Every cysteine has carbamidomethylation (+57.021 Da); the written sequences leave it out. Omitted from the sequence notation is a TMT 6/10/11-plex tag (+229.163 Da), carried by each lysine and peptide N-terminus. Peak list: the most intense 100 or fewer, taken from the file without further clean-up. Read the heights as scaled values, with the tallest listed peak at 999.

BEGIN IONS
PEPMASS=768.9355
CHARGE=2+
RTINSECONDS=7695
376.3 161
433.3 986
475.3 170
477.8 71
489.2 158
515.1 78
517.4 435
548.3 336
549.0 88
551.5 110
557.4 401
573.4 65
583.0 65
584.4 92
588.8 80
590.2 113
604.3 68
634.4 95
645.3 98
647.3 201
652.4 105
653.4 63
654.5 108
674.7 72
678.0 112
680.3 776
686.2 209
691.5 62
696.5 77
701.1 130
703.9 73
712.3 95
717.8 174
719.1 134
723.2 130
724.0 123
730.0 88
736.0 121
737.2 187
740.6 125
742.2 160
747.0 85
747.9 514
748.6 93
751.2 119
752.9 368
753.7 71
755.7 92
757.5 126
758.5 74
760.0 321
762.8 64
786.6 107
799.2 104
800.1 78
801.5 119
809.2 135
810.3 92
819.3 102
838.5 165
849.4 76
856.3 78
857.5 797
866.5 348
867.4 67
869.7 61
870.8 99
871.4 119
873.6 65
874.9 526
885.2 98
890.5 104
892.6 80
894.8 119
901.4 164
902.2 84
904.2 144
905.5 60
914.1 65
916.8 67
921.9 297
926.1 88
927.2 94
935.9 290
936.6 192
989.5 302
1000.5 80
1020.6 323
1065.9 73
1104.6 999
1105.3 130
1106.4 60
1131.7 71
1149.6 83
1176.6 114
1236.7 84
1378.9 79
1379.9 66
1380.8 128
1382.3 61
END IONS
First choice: ASEYPLVDGK
Confidence: very strong, 99%
Mods: only the fixed ones | Molecular formula: C64[13C]8H115N13[15N]2O21 | Error: -2.4 ppm | Bond coverage: 8 of 9 | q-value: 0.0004 | Measured neutral mass: 1535.856 Da | Cleavage: one end was not made by the enzyme | Order taken from the database: P5-L6
Fragment ions: y1 at 376.3 | y2 at 433.3 | a3 at 489.2 | b3 at 517.4 | y3 at 548.3 | y4 at 647.3 | a4 at 652.4 | b4 at 680.3 | precursor-18^2 at 760.0 | y6 at 857.5 | b6 at 890.5 | b7 at 989.5 | y7 at 1020.6 | b8 at 1104.6 | y8-18 at 1131.7 | y8 at 1149.6 | y9 at 1236.7

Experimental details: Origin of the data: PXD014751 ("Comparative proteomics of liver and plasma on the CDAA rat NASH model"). Taxonomy: Rattus norvegicus. The sample: strain: Han Wistar (RjHan:WI); time: 12 weeks on diet; diet: CDAA and CSAA animals mixed in one TMT plex. Protease for the digest: trypsin. Spectra were acquired by CID fragmentation; the instrument was Orbitrap Fusion Lumos. Expect fragment mass errors of up to 0.5 m/z.